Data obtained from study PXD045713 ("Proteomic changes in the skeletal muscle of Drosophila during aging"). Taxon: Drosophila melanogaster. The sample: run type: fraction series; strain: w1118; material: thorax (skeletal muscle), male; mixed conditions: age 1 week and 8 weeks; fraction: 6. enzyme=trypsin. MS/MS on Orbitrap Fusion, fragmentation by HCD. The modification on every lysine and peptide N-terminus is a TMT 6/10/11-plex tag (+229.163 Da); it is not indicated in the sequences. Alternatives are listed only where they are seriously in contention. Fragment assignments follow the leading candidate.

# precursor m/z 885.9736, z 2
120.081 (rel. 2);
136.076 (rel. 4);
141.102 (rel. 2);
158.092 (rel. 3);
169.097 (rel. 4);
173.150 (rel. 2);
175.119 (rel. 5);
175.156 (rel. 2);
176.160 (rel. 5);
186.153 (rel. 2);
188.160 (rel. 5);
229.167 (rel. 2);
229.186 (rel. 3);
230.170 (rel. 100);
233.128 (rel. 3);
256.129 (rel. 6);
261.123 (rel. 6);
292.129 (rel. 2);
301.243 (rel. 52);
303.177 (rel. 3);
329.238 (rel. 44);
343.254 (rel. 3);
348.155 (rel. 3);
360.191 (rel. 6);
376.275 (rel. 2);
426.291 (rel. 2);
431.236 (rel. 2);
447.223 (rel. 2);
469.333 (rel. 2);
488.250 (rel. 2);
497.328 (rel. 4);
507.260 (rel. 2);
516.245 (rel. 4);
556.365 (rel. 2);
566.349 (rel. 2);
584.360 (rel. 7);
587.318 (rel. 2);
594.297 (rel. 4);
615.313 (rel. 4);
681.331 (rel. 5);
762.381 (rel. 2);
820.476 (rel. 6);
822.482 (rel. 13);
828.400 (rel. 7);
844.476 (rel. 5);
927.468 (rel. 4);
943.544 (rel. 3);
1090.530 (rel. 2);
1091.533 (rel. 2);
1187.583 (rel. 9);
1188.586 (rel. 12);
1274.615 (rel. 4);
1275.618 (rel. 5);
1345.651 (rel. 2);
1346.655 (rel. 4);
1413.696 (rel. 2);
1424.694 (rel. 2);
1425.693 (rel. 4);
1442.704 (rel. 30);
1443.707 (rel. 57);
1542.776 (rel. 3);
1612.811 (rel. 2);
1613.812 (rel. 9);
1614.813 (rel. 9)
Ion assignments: 175.119 [y1 +R], 303.177 [y3 +AG], 431.236 [y4 +Q], 594.297 [y5 +Y], 681.331 [y6 +S], 828.400 [y7 +F], 927.468 [y8 +V], 1090.530 [y9 +Y], 1187.583 [y10 +P], 1274.615 [y11 +S], 1345.651 [y12 +A], 1442.704 [y13 +P], 329.238 [b1 +V], 426.291 [b2 +P], 497.328 [b3 +A], 584.360 [b4 +S], 844.476 [b6 +PY], 943.544 [b7 +V], 158.092 [y1-NH3], 1424.694 [y13-H2O], 566.349 [b4-H2O], 301.243 [a1], 469.333 [a3], 556.365 [a4], 141.102 [internal-PA-CO], 169.097 [internal-PA], 233.128 [internal-PY-CO], 256.129 [internal-PAS], 261.123 [internal-PY], 292.129 [internal-YQ], 348.155 [internal-SPY], 360.191 [internal-PYV], 447.223 [internal-SPYV], 507.260 [internal-PYVF], 516.245 [internal-PASPY], 615.313 [internal-PASPYV], 120.081 [F immonium], 136.076 [Y immonium], 230.170 [whole tag], 1091.533 [y9 M+1], 1188.586 [y10 M+1], 1275.618 [y11 M+1]
Top candidate: VPASPYVFSYQAGR
Probability: 0.99
PTMs: only the fixed ones
Error: +1.3 ppm
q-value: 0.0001
From protein: Cuticular protein 57A, isoform A (Cpr57A, Q7K5J8)
Neutral mass: 1769.933 Da
Order not fixed by the main ion series: A12-G13